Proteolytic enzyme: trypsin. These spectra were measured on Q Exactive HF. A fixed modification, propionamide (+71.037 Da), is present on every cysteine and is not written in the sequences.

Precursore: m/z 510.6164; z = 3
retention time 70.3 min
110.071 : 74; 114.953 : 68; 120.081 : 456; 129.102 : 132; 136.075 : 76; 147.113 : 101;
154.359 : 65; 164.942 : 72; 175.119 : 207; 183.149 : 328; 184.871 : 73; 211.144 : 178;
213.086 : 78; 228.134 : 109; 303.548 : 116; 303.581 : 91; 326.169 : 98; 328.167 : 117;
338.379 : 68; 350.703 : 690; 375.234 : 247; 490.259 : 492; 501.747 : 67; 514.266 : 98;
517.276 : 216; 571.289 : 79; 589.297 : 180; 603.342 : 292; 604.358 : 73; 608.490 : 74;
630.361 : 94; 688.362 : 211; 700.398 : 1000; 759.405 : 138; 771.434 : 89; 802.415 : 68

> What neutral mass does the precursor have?
Multiplying (m/z − 1.00728) by 3 gives a neutral mass of 1528.827 Da.

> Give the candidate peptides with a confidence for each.
- SPFTVGVAAPLDLSR (almost certain)

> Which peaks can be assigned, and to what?
mz,ion
700.40,y6
350.70,y6²⁺
490.26,y4
120.08,immonium F
183.15,int(PL-CO)
603.34,y5
375.23,y3
688.36,b7
175.12,y1
589.30,b6
211.14,int(PL)
759.41,b8
228.13,int(GVA)
514.27,b5-H2O
326.17,int(PLD)
771.43,y7
571.29,b6-H2O

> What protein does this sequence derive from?
Filamin B (FLNB, E1BKX7), residues 932 to 946.

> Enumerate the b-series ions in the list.
b6, b7 and b8.